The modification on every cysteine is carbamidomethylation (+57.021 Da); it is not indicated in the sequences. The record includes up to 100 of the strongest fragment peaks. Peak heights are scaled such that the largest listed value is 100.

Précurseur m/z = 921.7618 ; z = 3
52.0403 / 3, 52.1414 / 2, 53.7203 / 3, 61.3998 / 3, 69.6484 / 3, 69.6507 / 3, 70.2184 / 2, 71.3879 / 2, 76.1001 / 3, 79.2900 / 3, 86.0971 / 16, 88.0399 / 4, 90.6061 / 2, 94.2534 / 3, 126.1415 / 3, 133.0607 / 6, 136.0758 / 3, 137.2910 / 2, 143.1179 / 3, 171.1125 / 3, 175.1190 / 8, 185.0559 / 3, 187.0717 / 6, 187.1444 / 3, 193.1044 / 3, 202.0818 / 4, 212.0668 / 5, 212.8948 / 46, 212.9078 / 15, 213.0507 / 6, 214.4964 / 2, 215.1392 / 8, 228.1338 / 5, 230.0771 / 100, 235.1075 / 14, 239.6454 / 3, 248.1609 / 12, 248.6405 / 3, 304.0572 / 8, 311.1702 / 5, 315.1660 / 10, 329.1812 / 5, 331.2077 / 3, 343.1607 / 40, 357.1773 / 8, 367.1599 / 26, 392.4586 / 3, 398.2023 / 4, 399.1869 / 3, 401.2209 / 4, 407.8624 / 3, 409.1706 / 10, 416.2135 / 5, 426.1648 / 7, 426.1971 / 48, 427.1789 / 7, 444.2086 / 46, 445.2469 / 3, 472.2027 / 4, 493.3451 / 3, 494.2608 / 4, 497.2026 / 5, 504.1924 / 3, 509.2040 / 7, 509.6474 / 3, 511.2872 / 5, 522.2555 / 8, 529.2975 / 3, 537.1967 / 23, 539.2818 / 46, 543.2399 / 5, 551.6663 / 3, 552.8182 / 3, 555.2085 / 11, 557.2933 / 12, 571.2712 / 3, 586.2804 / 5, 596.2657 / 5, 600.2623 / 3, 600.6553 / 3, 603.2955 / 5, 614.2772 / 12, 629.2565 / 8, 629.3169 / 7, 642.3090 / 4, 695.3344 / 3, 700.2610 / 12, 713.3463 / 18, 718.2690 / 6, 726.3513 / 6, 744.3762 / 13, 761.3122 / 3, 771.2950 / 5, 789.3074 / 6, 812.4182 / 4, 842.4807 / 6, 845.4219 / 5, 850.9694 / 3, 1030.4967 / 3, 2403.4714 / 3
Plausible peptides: {"DNLTLWTSDMNEPEKEEKPEETK": 0.90}
Modifications: none; Monoisotopic mass: 2762.2593 Da; Precursor error: +1.6 ppm; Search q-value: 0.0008; Source protein: Protein BMH2 (CNAG_05235, J9VS17); Residues: 226-248; Species: Cryptococcus neoformans; Residues whose order the peaks leave open: D1-N2, W6-K18, P19-E21, T22-K23
Assigned peaks: 230.0771 b2, 426.1971 b4-H2O, 444.2086 b4, 539.2818 b5-H2O, 343.1607 b3, 86.0971 immonium L/I, 248.1609 y2, 557.2933 b5, 315.1660 a3, 215.1392 LT internal, 427.1789 b4-NH3, 213.0507 b2-NH3, 726.3513 b6-NH3, 603.2955 y5, 212.0668 b2-H2O, 416.2135 a4, 329.1812 NLT internal, 311.1702 NLT-H2O internal, 228.1338 NL internal, 88.0399 a1, 202.0818 a2, 401.2209 TLW internal, 529.2975 a5, 187.1444 LT-CO internal

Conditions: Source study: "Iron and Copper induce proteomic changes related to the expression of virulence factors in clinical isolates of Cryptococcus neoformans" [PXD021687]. Biological source: Cryptococcus neoformans VNI. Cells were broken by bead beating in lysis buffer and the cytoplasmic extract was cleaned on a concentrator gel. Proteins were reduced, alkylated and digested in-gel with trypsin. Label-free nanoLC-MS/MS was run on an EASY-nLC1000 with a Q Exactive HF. The sample: strain: clinical isolate 2807 (VNI); material: cytoplasmic protein extract of yeast cells; medium: minimal medium. Proteins were digested with trypsin. The instrument in this experiment was Q Exactive HF.